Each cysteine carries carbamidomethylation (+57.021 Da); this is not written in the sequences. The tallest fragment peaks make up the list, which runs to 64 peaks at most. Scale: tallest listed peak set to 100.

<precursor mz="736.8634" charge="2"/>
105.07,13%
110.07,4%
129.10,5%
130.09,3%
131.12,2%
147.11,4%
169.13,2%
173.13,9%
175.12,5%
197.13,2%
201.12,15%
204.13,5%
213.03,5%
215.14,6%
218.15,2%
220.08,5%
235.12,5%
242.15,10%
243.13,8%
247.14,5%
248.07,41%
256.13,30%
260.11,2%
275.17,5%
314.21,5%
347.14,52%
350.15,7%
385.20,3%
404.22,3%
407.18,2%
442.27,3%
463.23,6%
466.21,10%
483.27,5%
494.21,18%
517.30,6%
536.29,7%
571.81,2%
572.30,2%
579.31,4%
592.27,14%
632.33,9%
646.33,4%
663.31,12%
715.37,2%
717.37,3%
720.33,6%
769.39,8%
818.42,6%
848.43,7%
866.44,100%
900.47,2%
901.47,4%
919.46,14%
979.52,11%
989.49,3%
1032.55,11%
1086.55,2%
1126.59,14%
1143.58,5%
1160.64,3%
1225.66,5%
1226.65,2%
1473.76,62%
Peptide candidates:
  SCVFIPHDLEAGK | 99%
PTMs: only the fixed ones
Molecular formula: C65H101N17O20S
Error: -0.5 ppm
Explained intensity: 60%
Source protein: Threonine synthase (thrC3, A0ABY3Z0Q9)
Neutral mass: 1471.712 Da
Order taken from the database: S1-C2
Annotation: 110.07 imm. H, 129.10 y1-H2O, 130.09 y1-NH3, 147.11 y1, 204.13 y2, 215.14 int(LE-CO), 220.08 a2, 235.12 int(PH), 243.13 int(LE), 247.14 int(VF), 248.07 b2, 260.11 int(CV), 275.17 y3, 347.14 b3, 350.15 int(PHD), 385.20 y7++, 404.22 y4, 407.18 int(CVF), 463.23 int(IPHD), 466.21 a4, 494.21 b4, 517.30 y5, 592.27 int(PHDLE), 632.33 y6, 663.31 int(PHDLEA), 769.39 y7, 848.43 y8-H2O, 866.44 y8, 979.52 y9, 1126.59 y10, 1225.66 y11

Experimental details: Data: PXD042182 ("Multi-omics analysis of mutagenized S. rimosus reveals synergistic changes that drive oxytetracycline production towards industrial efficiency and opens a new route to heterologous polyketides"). The sample was sourced from Streptomyces rimosus subsp. rimosus. Sample details: material: cells. The proteins had been digested by trypsin. Measured on Q Exactive HF. The software merged each recognised isotope cluster into one peak at charge 1.